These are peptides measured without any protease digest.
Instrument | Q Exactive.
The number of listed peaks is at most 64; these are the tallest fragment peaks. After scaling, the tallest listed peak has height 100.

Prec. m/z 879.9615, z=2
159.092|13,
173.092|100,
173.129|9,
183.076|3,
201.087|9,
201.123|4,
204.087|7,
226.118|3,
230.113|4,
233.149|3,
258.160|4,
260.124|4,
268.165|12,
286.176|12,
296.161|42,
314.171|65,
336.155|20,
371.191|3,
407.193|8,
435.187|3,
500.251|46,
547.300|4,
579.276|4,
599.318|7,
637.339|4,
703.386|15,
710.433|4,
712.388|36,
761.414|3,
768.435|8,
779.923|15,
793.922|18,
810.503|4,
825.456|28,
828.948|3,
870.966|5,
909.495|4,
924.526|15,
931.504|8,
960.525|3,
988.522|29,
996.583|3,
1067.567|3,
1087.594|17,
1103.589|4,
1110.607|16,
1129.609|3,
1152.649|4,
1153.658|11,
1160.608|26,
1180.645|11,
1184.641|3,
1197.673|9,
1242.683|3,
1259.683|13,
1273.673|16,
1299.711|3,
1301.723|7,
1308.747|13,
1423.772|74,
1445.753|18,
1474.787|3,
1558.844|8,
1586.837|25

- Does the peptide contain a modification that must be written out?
  Yes, it is modified: acetylation on the N-terminus.

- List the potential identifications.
  (ac)-ASIWVGPRGTIKDYPG
Confidence in the match: 99%
Next best: none

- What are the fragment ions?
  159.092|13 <W immonium>,
173.092|100 <y(2)>,
173.129|9 <int. SI-CO>,
183.076|3 <b(2)-H2O>,
201.087|9 <b(2)>,
201.123|4 <int. SI>,
204.087|7 <n/a>,
226.118|3 <n/a>,
230.113|4 <n/a>,
233.149|3 <n/a>,
258.160|4 <n/a>,
260.124|4 <n/a>,
268.165|12 <n/a>,
286.176|12 <a(3)>,
296.161|42 <b(3)-H2O>,
314.171|65 <b(3)>,
336.155|20 <y(3)>,
371.191|3 <n/a>,
407.193|8 <int. KDY>,
435.187|3 <n/a>,
500.251|46 <b(4)>,
547.300|4 <n/a>,
579.276|4 <y(5)>,
599.318|7 <b(5)>,
637.339|4 <n/a>,
703.386|15 <b(13)-H2O++>,
710.433|4 <n/a>,
712.388|36 <b(13)++>,
761.414|3 <n/a>,
768.435|8 <n/a>,
779.923|15 <y(14)++>,
793.922|18 <b(14)++>,
810.503|4 <n/a>,
825.456|28 <n/a>,
828.948|3 <n/a>,
870.966|5 <p-H2O++>,
909.495|4 <b(8)>,
924.526|15 <n/a>,
931.504|8 <n/a>,
960.525|3 <n/a>,
988.522|29 <y(9)-H2O>,
996.583|3 <n/a>,
1067.567|3 <b(10)>,
1087.594|17 <n/a>,
1103.589|4 <y(10)>,
1110.607|16 <n/a>,
1129.609|3 <n/a>,
1152.649|4 <a(11)>,
1153.658|11 <n/a>,
1160.608|26 <y(11)>,
1180.645|11 <b(11)>,
1184.641|3 <n/a>,
1197.673|9 <n/a>,
1242.683|3 <n/a>,
1259.683|13 <y(12)>,
1273.673|16 <n/a>,
1299.711|3 <n/a>,
1301.723|7 <n/a>,
1308.747|13 <b(12)>,
1423.772|74 <b(13)>,
1445.753|18 <y(13)>,
1474.787|3 <n/a>,
1558.844|8 <y(14)>,
1586.837|25 <b(14)>

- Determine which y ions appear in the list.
  y2, y3, y5, y10, y11, y12, y13 and y14.

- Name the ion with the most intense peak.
  m/z 173.092 is assigned as y(2), that is, the last 2 residues (PG), charge 1+.

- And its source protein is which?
  Annexin A3 (Anxa3, O35639, Mus musculus), residues 2 to 17.